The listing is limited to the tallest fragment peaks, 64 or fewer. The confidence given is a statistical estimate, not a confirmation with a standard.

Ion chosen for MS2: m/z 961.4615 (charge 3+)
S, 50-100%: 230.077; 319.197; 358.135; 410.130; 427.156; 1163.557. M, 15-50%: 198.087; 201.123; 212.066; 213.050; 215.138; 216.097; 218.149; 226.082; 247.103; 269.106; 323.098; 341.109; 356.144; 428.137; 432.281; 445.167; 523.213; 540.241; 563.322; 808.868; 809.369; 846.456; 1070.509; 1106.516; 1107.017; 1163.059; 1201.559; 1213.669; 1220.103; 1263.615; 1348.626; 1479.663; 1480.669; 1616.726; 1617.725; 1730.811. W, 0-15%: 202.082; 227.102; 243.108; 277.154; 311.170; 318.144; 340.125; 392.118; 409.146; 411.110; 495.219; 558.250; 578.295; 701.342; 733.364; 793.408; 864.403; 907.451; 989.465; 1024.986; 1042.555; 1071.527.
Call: DNQSIIYATFLHMFMYNTEMLTAK, firm, 99%
Modified residues: none
Formula: C130H196N30O38S3
Share of listed intensity explained: 72%
Protein: DUF1911 domain-containing protein (Cthe_1196, A3DEP9)
What each peak is: {"198.09": "internal QS-H2O", "201.12": "y2-NH3", "202.08": "a2", "212.07": "b2-H2O", "213.05": "b2-NH3", "215.14": "internal LT", "216.10": "internal QS", "218.15": "y2", "230.08": "b2", "243.11": "internal NQ", "269.11": "internal HM", "277.15": "internal IY", "319.20": "y3", "340.13": "b3-H2O", "341.11": "b3-NH3", "358.14": "b3", "427.16": "b4-H2O", "428.14": "b4-NH3", "432.28": "y4", "445.17": "b4", "540.24": "b5-H2O", "558.25": "b5", "563.32": "y5", "793.41": "y7", "808.87": "y13++", "809.37": "y13++ isotope", "907.45": "y8", "989.47": "y16++", "1024.99": "y17++", "1070.51": "y9", "1106.52": "y18++", "1107.02": "y18++ isotope", "1163.06": "y19++", "1163.56": "y19++ isotope", "1201.56": "y10", "1348.63": "y11", "1479.66": "y12", "1480.67": "y12 isotope", "1616.73": "y13", "1617.73": "y13 isotope"}

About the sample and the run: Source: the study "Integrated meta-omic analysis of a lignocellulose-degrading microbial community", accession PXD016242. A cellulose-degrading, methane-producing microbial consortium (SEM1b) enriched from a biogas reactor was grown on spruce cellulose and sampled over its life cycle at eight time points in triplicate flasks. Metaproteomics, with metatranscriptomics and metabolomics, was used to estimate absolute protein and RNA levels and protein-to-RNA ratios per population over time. Conditions of this sample: organism: SEM1b microbial consortium (Ruminiclostridium thermocellum, Coprothermobacter proteolyticus, Methanothermobacter thermautotrophicus and others); material: cells from culture; medium: spruce cellulose medium; time: 18 h. Protease: trypsin. MS/MS on Q Exactive, fragmentation by HCD.